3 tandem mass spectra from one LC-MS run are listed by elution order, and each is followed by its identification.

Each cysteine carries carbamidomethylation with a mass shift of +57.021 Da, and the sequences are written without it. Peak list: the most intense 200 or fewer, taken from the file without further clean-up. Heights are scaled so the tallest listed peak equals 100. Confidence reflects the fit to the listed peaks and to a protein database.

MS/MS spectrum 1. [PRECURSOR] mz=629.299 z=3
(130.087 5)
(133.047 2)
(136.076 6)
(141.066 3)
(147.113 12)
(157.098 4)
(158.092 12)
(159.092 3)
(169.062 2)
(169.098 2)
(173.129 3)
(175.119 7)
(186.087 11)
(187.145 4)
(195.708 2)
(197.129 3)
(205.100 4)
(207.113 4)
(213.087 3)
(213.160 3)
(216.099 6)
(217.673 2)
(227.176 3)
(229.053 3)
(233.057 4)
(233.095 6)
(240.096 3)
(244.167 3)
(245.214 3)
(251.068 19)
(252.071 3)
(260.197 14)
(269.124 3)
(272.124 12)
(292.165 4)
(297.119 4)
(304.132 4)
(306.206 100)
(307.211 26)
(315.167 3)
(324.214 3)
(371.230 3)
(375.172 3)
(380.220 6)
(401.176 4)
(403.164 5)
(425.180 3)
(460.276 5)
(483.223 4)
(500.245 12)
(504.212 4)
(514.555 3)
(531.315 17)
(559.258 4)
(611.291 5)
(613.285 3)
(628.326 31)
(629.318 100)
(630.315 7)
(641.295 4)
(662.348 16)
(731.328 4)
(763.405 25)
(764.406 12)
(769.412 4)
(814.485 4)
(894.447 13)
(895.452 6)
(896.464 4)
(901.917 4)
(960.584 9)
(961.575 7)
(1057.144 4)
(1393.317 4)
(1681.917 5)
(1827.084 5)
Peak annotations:
130.087 y1-NH3
147.113 y1
158.092 a2
169.062 b2-NH3
186.087 b2
260.197 y2
269.124 b3-H2O
272.124 AAE internal
304.132 TMA internal
315.167 TNV internal
371.230 y3-H2O
375.172 TMAA internal
401.176 b4
403.164 MAAE internal
460.276 y4
483.223 b5-NH3
500.245 b5
531.315 y5
662.348 y6
763.405 y7
764.406 y7 M+1
894.447 y8
895.452 y8 M+1
Putative peptide: NATNVEQSFMTMAAEIK as its M+1 isotope [85%]
Modifications: none
Molecular formula: C79H129N21O28S2
Share of listed intensity explained: 30%
Bond coverage: 10 of 16

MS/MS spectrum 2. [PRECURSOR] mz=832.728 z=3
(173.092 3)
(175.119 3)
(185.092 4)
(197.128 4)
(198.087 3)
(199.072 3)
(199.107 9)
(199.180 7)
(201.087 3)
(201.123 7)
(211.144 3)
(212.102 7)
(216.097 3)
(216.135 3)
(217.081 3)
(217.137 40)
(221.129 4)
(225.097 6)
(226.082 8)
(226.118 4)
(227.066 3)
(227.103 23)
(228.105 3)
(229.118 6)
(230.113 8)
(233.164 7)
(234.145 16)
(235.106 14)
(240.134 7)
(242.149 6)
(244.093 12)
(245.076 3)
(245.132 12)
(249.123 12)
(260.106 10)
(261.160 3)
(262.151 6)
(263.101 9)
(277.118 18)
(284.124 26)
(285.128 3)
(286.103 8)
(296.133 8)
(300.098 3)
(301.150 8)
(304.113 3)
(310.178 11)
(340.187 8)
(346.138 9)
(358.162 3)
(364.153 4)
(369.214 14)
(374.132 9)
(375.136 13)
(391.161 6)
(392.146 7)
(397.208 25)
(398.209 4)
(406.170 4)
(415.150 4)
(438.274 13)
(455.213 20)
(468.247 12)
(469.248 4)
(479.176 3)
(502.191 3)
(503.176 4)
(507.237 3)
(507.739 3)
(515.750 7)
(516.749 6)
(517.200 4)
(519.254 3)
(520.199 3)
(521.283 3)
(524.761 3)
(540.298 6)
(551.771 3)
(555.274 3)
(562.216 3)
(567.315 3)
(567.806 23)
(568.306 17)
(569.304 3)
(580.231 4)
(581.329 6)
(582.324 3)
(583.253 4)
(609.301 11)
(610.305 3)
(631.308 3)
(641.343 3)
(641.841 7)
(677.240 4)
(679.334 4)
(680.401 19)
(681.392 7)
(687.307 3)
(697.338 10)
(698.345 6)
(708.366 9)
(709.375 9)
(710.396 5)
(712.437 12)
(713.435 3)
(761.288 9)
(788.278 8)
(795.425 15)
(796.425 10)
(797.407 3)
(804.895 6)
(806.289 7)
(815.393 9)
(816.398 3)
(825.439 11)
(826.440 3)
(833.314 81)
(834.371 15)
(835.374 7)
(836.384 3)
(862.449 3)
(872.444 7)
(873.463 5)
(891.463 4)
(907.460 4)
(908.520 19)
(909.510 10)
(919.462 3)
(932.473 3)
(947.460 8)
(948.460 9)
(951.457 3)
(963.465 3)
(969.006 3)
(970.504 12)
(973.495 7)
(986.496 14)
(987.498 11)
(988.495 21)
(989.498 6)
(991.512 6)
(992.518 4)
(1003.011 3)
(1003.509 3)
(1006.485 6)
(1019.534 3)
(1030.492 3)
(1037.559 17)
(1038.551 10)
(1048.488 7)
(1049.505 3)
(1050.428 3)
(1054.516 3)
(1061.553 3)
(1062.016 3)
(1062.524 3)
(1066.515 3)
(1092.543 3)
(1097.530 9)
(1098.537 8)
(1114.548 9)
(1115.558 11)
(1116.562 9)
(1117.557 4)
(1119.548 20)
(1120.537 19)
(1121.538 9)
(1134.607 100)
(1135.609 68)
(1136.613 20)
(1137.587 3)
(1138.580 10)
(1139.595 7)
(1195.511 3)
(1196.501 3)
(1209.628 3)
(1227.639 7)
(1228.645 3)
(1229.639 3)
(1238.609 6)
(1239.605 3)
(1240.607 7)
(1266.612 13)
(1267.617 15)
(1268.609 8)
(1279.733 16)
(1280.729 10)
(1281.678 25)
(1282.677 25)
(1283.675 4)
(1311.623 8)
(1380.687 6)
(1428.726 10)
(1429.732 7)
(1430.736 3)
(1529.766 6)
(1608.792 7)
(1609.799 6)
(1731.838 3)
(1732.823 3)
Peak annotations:
217.137 a2
245.132 b2
286.103 SDT-H2O internal
304.113 SDT internal
310.178 y2
340.187 PEI internal
346.138 FES-H2O internal
358.162 EID internal
364.153 FES internal
375.136 MQD internal
391.161 QDF internal
392.146 DFE internal
438.274 y3
455.213 PEID internal
479.176 DFES internal
567.315 y4
567.806 y9²⁺
568.306 y9²⁺ M+1
641.343 y10²⁺
641.841 y10²⁺ M+1
680.401 y5
697.338 PEIDLE internal
698.345 PEIDLE internal M+1
795.425 y6
796.425 y6 M+1
908.520 y7
1019.534 y8-H2O
1037.559 y8
1050.428 b9-NH3
1062.016 y17²⁺
1062.524 y17²⁺ M+1
1134.607 y9
1135.609 y9 M+1
1136.613 y9 M+2
1196.501 b10-H2O
1281.678 y10
1282.677 y10 M+1
1283.675 y10 M+2
1428.726 y11
1429.732 y11 M+1
1430.736 y11 M+2
1529.766 y12
1731.838 y14
Putative peptide: IMQDFESDTFFPEIDLEKYK as its M+1 isotope [85%]
Modifications: none
Molecular formula: C115H167N23O37S
Share of listed intensity explained: 35%
Bond coverage: 14 of 19
Another precursor seems to contribute: NTGREEFLTAFLQNYQLAYSK (3+, m/z 831.76): b2 216.097, y2 234.145, y3 397.208, y4 468.247, y5 581.329, b6 687.307, b7 834.371, b8 947.460, y8 986.496, b10 1119.548, y10 1227.639, b11 1266.612

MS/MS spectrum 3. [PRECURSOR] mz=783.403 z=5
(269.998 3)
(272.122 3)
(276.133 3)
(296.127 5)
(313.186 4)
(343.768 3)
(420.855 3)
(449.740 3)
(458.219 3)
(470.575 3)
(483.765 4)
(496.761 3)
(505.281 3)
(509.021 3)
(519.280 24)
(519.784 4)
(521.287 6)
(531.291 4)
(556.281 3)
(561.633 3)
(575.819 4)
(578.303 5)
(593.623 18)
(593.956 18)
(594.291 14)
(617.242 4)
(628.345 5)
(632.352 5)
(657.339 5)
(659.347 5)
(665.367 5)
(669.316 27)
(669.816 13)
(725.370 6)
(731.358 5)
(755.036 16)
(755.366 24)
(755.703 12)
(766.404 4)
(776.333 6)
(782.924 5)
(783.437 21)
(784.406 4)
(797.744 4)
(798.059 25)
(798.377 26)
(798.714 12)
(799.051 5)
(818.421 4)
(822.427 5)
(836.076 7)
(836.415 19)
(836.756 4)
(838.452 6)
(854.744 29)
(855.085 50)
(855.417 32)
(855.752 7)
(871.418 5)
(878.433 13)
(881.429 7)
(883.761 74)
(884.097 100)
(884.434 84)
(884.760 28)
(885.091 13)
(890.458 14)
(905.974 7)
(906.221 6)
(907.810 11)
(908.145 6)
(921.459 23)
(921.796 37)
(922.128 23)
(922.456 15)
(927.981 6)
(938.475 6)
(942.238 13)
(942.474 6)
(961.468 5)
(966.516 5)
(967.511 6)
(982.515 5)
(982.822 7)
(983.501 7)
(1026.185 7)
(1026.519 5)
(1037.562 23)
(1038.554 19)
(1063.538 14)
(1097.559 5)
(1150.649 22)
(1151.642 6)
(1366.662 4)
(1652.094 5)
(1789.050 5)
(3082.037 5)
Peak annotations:
272.122 GDV internal
276.133 b3
313.186 AQL internal
483.765 b9²⁺
519.280 b10²⁺
519.784 b10²⁺ M+1
575.819 b11²⁺
593.623 y14³⁺
593.956 y14³⁺ M+1
594.291 y14³⁺ M+2
632.352 b12²⁺
669.316 y10²⁺
669.816 y10²⁺ M+1
725.370 b7
731.358 y18³⁺
755.036 y19³⁺
755.366 y19³⁺ M+1
755.703 y19³⁺ M+2
798.059 y20³⁺
838.452 b8
854.744 y22³⁺
855.085 y22³⁺ M+1
855.417 y22³⁺ M+2
855.752 y22³⁺ M+3
881.429 y14-NH3²⁺
883.761 y23³⁺
884.097 y23³⁺ M+1
884.434 y23³⁺ M+2
921.459 y24³⁺
921.796 y24³⁺ M+1
922.128 y24³⁺ M+2
922.456 y24³⁺ M+3
966.516 b9
967.511 b9 M+1
982.822 y26³⁺
1037.562 b10
1150.649 b11
Putative peptide: FGAQLAHIQALISGIEAQLGDVRADSERQNQEYQR as its M+1 isotope [90%]
Modifications: none
Molecular formula: C167H267N53O56
Share of listed intensity explained: 64%
Bond coverage: 13 of 34

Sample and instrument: In terms of species, the sample is from Homo sapiens. Recorded for this sample: material: colon mucosa biopsy; clinical group: rheumatoid arthritis, gastrointestinal healthy; method: label-free LC-MS/MS, Q Exactive Plus, positive DDA. Proteins were proteolysed with trypsin. Fragmentation mode: HCD.